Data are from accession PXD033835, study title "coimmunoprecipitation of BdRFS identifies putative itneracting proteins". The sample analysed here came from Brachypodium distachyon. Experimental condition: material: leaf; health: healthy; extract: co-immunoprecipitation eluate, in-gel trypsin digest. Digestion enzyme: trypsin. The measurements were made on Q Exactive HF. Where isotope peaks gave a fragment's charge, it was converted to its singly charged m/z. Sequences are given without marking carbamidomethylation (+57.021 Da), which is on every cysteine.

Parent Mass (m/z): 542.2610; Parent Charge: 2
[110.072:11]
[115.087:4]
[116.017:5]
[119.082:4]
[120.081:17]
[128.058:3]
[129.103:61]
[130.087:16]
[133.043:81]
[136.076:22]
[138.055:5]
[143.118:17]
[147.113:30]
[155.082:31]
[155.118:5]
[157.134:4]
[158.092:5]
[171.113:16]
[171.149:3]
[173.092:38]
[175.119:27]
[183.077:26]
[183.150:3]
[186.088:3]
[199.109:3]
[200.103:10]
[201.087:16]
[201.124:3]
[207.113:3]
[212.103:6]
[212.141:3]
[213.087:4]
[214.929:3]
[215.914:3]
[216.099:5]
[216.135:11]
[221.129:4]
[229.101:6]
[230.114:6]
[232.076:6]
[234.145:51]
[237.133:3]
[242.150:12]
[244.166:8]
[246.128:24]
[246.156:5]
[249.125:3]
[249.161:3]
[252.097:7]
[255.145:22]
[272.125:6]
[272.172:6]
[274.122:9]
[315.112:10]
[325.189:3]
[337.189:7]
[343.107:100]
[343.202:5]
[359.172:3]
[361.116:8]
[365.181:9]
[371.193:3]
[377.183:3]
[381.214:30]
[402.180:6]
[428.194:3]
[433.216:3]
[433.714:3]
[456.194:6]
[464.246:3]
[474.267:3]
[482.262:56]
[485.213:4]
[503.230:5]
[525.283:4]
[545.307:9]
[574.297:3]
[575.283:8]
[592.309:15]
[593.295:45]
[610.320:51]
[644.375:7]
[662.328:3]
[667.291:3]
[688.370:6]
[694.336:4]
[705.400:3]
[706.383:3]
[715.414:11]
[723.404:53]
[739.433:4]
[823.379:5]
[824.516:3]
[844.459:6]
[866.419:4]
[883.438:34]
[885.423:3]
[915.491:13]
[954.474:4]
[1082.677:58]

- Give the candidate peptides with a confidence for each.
  EACLQTFSK
Reliability: almost certain
Lower-ranked matches: n/a

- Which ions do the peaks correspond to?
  [(147.113, "y1"), (234.145, "y2"), (381.214, "y3"), (482.262, "y4"), (610.320, "y5"), (723.404, "y6"), (883.438, "y7"), (954.474, "y8"), (201.087, "b2"), (361.116, "b3"), (129.103, "y1-H2O"), (130.087, "y1-NH3"), (216.135, "y2-H2O"), (464.246, "y4-H2O"), (592.309, "y5-H2O"), (593.295, "y5-NH3"), (705.400, "y6-H2O"), (706.383, "y6-NH3"), (433.216, "y7-H2O²⁺"), (183.077, "b2-H2O"), (343.107, "b3-H2O"), (456.194, "b4-H2O"), (173.092, "a2"), (212.103, "QT-H2O internal"), (221.129, "TF-CO internal"), (230.114, "QT internal"), (232.076, "AC internal"), (242.150, "LQ internal"), (246.128, "CL-CO internal"), (249.125, "TF internal"), (274.122, "CL internal"), (359.172, "QTF-H2O internal"), (377.183, "QTF internal"), (402.180, "CLQ internal"), (503.230, "CLQT internal"), (120.081, "immonium F"), (133.043, "immonium C(cam)"), (433.714, "y7-H2O²⁺ 13C")]

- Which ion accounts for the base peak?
  m/z 343.107 is due to b3-H2O, that is, the first 3 residues (EAC), charge 1+ after loss of water.

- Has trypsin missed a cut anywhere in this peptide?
  No site was missed.

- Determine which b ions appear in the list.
  b2 and b3.